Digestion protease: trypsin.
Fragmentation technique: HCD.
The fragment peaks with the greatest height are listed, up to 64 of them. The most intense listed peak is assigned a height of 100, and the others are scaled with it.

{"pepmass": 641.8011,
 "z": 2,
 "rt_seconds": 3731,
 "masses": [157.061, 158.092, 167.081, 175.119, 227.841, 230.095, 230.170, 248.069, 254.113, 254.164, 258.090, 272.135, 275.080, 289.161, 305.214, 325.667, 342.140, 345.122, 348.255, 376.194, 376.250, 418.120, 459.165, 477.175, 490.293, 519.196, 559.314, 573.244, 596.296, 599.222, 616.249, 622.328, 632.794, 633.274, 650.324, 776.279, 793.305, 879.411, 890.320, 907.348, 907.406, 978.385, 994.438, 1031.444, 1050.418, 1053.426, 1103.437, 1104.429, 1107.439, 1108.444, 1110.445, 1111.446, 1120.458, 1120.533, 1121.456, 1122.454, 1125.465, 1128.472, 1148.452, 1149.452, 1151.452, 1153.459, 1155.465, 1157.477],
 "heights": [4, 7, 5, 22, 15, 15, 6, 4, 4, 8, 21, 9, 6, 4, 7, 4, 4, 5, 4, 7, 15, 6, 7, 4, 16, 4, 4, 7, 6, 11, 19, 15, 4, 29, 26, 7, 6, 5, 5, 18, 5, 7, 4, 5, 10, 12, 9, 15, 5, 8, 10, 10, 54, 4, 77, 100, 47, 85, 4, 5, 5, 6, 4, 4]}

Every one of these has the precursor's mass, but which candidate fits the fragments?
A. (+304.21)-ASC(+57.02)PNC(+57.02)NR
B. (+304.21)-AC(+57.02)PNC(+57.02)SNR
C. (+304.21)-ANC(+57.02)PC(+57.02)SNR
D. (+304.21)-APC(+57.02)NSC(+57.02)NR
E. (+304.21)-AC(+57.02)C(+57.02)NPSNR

Best fit: C
In terms of matched b and y ions, the counts are 5 for A, 7 for B, 11 for C, 5 for D and 7 for E.

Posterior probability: 99%
Interpreted peaks:
m/z 633.274: y5
m/z 650.324: b3
m/z 175.119: y1
m/z 616.249: y5-NH3
m/z 907.348: y7
m/z 490.293: b2
m/z 622.328: a3
m/z 376.250: b1
m/z 272.135: y2-NH3
m/z 158.092: y1-NH3
m/z 776.279: y6-NH3
m/z 376.194: y3
m/z 305.214: tag ion
m/z 459.165: int PC(+57.02)SN
m/z 793.305: y6
m/z 418.120: int C(+57.02)PC(+57.02)
m/z 879.411: a5
m/z 890.320: y7-NH3
m/z 907.406: b5
m/z 345.122: int PC(+57.02)S
m/z 348.255: a1
m/z 632.794: p-H2O++
m/z 994.438: b6
m/z 519.196: y4-NH3
m/z 289.161: y2